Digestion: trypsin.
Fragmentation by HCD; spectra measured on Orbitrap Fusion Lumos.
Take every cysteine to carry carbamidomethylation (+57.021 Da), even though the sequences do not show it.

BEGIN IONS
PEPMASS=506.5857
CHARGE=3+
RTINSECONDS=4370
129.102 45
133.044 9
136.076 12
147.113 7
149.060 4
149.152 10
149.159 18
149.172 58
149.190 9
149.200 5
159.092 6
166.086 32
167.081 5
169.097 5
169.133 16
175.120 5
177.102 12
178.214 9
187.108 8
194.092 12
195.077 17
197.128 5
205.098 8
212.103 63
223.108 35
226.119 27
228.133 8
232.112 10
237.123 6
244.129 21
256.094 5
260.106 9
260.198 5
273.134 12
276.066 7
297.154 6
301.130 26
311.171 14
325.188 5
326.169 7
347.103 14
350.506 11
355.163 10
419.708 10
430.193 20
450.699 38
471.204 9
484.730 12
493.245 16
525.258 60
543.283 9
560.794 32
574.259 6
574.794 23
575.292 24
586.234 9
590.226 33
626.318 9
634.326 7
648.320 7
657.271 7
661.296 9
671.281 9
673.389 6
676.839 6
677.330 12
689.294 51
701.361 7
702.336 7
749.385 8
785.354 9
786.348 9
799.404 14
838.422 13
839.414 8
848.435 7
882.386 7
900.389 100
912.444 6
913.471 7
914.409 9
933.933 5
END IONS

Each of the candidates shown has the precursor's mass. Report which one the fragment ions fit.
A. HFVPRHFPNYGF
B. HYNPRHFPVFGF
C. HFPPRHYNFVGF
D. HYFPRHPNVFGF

Final answer: D, HYFPRHPNVFGF. For the b and y ions, the match counts are 4 for A, 7 for B, 5 for C and 11 for D.

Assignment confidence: confident
Identified fragments:
* 136.08 = imm(Y)
* 166.09 = y1+
* 205.10 = y2-H2O+
* 223.11 = y2+
* 273.13 = b4++
* 301.13 = b2+
* 311.17 = PNV internal
* 419.71 = b6++
* 430.19 = b3-H2O+
* 525.26 = b8++
* 574.79 = b9++
* 575.29 = b9++ M+1
* 648.32 = b10++
* 676.84 = b11++
* 701.36 = b5+
* 838.42 = b6+